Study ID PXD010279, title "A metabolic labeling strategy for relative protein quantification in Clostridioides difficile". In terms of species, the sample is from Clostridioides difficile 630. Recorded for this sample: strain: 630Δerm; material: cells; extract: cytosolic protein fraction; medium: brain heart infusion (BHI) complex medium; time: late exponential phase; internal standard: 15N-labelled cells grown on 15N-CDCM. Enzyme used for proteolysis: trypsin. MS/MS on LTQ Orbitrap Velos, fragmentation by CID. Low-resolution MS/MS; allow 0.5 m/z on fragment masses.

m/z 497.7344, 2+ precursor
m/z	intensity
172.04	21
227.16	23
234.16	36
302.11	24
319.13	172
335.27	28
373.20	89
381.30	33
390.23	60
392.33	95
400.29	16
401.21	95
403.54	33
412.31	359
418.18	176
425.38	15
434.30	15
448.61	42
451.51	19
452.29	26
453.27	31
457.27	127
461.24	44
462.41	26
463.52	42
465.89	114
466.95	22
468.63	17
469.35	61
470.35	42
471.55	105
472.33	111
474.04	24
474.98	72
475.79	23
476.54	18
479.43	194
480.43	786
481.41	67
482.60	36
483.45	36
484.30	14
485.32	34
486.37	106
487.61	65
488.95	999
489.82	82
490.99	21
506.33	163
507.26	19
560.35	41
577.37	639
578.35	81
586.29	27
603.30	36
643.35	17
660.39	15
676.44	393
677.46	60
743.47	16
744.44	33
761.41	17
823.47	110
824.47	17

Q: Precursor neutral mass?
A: In daltons, 993.454, from (m/z − 1.00728) × 2.

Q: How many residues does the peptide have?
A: 10 amino acid residues.

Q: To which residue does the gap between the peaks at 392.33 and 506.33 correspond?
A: The spacing of 114.00 matches asparagine (N), whose residue mass is 114.04.

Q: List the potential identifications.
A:
1. GNM(ox)VANGTSK (confidence 99%)

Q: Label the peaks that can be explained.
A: 172.04 (b2); 234.16 (y2); 302.11 (b3-NH3); 319.13 (b3); 335.27 (y3); 390.23 (a4); 392.33 (y4); 401.21 (b4-NH3); 412.31 (y8^2); 418.18 (b4); 461.24 (a5); 469.35 (y9^2); 472.33 (b5-NH3); 488.95 (precursor-H2O^2); 506.33 (y5); 507.26 (y5+i); 560.35 (y6-NH3); 577.37 (y6); 578.35 (y6+i); 586.29 (b6-NH3); 603.30 (b6); 660.39 (b7); 676.44 (y7); 677.46 (y7+i); 744.44 (b8-NH3); 761.41 (b8); 823.47 (y8); 824.47 (y8+i)

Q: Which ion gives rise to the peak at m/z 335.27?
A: mz=335.27; ion=y3; description=the last 3 residues (TSK), charge 1+